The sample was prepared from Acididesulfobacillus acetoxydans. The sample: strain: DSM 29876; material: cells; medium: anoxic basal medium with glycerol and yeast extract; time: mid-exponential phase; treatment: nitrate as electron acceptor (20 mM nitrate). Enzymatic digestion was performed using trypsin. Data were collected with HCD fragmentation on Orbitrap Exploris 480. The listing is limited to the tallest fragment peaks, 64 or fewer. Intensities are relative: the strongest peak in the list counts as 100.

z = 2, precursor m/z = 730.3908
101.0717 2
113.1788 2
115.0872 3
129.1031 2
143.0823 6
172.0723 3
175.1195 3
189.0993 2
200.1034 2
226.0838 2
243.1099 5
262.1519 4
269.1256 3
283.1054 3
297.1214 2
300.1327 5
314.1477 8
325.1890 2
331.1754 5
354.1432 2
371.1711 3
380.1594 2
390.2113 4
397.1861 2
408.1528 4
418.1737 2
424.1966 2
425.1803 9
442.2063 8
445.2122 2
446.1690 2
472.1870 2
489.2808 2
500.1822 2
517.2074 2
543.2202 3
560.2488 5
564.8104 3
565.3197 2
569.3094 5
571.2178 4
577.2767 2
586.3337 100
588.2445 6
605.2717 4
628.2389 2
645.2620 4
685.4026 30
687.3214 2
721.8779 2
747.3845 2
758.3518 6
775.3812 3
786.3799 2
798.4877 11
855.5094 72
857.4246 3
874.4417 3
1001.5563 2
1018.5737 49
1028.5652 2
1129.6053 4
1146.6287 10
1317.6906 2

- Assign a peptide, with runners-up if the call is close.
  AAGNQYGLVPVQSR - very high, 99%

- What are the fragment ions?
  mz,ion
101.07,immonium Q
115.09,a2
143.08,b2
172.07,int(GN)
175.12,y1
200.10,b3
243.11,int(NQ)
262.15,y2
297.12,b4-NH3
300.13,int(GNQ)
314.15,b4
325.19,int(PVQ)
371.17,int(AGNQ)
390.21,y3
424.20,b5-H2O
425.18,b5-NH3
442.21,b5
489.28,y4
564.81,y10-H2O²⁺
569.31,y5-NH3
577.28,a6
586.33,y5
588.24,b6-NH3
605.27,b6
645.26,b7-NH3
685.40,y6
721.88,prec-NH3²⁺
747.38,a8
758.35,b8-NH3
775.38,b8
798.49,y7
855.51,y8
857.42,b9-NH3
874.44,b9
1018.57,y9
1129.61,y10-NH3
1146.63,y10
1317.69,y12

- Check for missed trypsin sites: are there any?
  It has none.

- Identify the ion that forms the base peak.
  m/z 586.3337 corresponds to y5, i.e. the last 5 residues (PVQSR), charge 1+.

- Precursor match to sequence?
  The theoretical value, m/z 730.3862, yields a relative error of +6.2 ppm.